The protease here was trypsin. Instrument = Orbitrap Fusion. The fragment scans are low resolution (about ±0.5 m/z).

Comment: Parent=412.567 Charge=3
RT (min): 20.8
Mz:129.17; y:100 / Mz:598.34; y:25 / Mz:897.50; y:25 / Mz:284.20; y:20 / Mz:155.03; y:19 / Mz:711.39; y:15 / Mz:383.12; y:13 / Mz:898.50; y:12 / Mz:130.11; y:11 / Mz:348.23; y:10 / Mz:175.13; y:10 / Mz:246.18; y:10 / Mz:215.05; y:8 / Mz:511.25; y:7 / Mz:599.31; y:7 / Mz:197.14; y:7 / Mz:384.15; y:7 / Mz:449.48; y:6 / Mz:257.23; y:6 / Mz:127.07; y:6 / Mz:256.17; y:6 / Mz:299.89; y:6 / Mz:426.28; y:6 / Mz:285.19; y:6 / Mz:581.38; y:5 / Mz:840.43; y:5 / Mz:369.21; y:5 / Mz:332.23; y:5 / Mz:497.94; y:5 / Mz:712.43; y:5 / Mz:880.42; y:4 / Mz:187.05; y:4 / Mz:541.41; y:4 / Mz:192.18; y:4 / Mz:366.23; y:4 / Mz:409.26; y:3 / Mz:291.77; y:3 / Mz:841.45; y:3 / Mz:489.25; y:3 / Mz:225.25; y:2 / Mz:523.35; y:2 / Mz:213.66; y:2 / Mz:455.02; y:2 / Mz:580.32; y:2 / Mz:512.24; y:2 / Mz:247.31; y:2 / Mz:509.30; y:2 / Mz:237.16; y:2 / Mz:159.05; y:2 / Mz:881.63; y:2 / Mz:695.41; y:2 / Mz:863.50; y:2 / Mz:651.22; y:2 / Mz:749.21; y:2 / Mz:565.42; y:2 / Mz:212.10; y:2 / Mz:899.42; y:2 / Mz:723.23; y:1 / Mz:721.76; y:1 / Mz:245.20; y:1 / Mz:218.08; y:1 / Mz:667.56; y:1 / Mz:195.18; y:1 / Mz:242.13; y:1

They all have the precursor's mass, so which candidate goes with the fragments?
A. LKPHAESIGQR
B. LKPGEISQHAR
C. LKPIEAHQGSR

B, peptide LKPGEISQHAR. Compare the matched b and y ions: 6 for A, 14 for B and 6 for C.

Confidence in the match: 0.99
Marked peaks: 175.13 y1 | 246.18 y2 | 383.12 y3 | 192.18 y3 2+ | 511.25 y4 | 256.17 y4 2+ | 598.34 y5 | 711.39 y6 | 840.43 y7 | 897.50 y8 | 449.48 y8 2+ | 497.94 y9 2+ | 366.23 y3-NH3 | 580.32 y5-H2O | 880.42 y8-NH3 | 225.25 b2-NH3 | 512.24 y4 13C | 599.31 y5 13C | 712.43 y6 13C | 841.45 y7 13C | 898.50 y8 13C